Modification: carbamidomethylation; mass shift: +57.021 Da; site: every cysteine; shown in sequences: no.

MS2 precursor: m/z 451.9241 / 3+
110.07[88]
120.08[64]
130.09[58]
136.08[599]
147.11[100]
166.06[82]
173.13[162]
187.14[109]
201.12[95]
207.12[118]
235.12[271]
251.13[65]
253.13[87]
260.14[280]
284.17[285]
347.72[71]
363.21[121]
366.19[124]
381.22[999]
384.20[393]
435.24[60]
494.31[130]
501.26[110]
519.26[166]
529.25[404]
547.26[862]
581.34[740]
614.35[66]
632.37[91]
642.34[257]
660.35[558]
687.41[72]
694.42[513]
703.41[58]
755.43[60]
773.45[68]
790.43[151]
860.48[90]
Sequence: (+42.01)-ARNYLLSLPHK
Reliability: near certain
Alternative assignments: none
Chemical formula: C62H100N18O16
Calculated mass: 1352.7565 Da
Backbone bonds with an ion: 8 of 10
Protein match: Mitogen-activated protein kinase 1 (MAPK1, P28482)
Fragment ions: 147.11 -> y1 +K | 284.17 -> y2 +H | 381.22 -> y3 +P | 494.31 -> y4 +L | 581.34 -> y5 +S | 694.42 -> y6 +L | 347.72 -> y6²⁺ | 384.20 -> b3 +(+42.01)-ARN | 547.26 -> b4 +Y | 660.35 -> b5 +L | 130.09 -> y1-NH3 | 363.21 -> y3-H2O | 253.13 -> b2-NH3 | 366.19 -> b3-H2O | 529.25 -> b4-H2O | 642.34 -> b5-H2O | 519.26 -> a4 | 173.13 -> int LS-CO | 201.12 -> int LS | 207.12 -> int PH-CO | 235.12 -> int PH | 435.24 -> int SLPH | 110.07 -> H immonium | 136.08 -> Y immonium

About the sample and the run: Biological source: Homo sapiens. The protease used was trypsin. Frag. method: HCD.